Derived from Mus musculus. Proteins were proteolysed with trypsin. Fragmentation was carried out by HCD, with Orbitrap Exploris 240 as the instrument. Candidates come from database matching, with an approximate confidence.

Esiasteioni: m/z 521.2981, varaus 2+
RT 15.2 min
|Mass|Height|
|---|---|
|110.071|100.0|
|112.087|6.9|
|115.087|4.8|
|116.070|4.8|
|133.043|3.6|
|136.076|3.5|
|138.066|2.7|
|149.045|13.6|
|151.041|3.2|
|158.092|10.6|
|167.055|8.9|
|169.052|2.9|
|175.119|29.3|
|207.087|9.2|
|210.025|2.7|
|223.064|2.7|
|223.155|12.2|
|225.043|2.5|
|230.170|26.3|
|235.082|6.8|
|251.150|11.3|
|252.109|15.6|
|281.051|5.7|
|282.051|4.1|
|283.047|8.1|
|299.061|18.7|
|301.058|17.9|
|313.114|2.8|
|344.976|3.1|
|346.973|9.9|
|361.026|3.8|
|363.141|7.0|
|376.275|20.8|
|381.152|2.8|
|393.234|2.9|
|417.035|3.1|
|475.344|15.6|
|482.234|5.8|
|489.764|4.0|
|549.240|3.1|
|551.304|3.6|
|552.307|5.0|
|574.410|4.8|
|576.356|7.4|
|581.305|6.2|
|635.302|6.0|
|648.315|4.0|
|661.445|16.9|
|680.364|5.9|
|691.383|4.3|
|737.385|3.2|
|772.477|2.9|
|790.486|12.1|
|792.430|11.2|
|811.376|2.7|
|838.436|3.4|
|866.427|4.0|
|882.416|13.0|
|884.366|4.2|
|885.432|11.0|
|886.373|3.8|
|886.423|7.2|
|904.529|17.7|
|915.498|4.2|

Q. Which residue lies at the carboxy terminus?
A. Lysine, symbol K.

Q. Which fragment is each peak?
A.
376.28  y1 +K[+229.1629]
475.34  y2 +V
574.41  y3 +V
661.45  y4 +S
790.49  y5 +E
904.53  y6 +N
252.11  b2 +HN
381.15  b3 +E
772.48  y5-H2O
235.08  b2-NH3
363.14  b3-H2O
549.24  b5-H2O
648.32  b6-H2O
110.07  imm(H)
230.17  intact tag

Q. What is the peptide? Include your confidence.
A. HNESVVK[+229.1629], probability 0.99

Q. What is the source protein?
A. 26S proteasome non-ATPase regulatory subunit 14 (Psmd14, O35593), residues 240 to 246.